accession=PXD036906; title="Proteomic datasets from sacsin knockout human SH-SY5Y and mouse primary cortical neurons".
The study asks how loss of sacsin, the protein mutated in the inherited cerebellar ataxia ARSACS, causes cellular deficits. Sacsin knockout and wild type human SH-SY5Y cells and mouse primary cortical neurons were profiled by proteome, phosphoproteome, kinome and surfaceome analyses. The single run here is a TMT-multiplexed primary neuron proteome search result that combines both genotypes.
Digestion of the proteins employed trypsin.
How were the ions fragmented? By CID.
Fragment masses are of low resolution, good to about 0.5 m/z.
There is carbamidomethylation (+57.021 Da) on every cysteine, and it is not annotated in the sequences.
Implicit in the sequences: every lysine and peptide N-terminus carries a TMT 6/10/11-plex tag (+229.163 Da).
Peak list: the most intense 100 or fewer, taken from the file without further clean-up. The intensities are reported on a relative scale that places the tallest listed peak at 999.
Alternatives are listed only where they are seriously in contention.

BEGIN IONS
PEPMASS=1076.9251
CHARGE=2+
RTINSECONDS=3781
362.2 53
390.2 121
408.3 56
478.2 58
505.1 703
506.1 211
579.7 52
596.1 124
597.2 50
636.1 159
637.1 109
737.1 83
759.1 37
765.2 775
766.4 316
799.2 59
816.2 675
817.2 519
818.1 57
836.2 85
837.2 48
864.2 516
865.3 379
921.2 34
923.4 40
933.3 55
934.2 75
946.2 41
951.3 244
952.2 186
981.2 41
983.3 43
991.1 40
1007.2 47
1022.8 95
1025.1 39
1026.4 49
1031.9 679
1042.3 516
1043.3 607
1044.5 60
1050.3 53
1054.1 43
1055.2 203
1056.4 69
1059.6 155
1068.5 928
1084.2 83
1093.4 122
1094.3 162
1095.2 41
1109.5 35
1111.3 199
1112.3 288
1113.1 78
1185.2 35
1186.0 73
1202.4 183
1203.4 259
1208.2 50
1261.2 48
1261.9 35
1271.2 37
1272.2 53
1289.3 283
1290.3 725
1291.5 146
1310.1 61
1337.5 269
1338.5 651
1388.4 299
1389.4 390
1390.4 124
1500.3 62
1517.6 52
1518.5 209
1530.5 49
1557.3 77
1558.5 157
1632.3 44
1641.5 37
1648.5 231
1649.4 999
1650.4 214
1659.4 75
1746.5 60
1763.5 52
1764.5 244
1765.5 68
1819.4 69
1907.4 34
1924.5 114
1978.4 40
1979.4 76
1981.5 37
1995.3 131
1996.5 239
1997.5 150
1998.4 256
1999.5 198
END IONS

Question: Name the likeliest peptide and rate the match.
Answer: CDMEVSCPEGYTCCR
P(correct): 99%

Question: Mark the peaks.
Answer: a1 (362.2); b1 (390.2); b2 (505.1); b2 M+1 (506.1); y4 (596.1); y4 M+1 (597.2); b3 (636.1); a4 (737.1); y5 (759.1); b4 (765.2); b4 M+1 (766.4); y6-NH3 (799.2); y6 (816.2); a5 (836.2); b5 (864.2); a6 (923.4); b6-H2O (933.3); b6 (951.3); b6 M+1 (952.2); y8 (1042.3); b7-H2O (1093.4); b7 (1111.3); y9-NH3 (1185.2); y9 (1202.4); b8 (1208.2); y10 (1289.3); b9 (1337.5); y11 (1388.4); y12 (1517.6); b12-NH3 (1641.5); y13 (1648.5); y14-NH3 (1746.5); y14 (1763.5)